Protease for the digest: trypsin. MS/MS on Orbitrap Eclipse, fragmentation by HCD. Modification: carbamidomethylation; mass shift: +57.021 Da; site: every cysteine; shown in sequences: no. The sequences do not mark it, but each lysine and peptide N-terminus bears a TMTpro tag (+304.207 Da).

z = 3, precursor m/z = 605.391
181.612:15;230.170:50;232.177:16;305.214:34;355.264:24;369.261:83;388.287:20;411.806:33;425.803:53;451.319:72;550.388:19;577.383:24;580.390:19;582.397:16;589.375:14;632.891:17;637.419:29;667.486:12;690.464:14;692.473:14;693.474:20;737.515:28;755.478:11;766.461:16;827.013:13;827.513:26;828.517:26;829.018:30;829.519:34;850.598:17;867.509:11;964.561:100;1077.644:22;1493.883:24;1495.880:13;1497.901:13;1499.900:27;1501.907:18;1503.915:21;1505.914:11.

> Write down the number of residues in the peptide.
The peptide has 8 residues.

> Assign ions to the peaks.
451.32  y1 +K
550.39  y2 +V
637.42  y3 +S
766.46  y4 +E
867.51  y5 +T
964.56  y6 +P
1077.64  y7 +I
737.52  b1 +K
369.26  b1^2
850.60  b2 +I
425.80  b2^2
589.38  b5^2 +PTE
632.89  b6^2 +S
305.21  intact tag

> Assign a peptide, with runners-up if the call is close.
KIPTESVK
Match confidence: 99%
Competing matches: none

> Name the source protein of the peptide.
Protein O-mannosyl-transferase TMTC3 (TMTC3, Q6ZXV5), residues 841 to 848.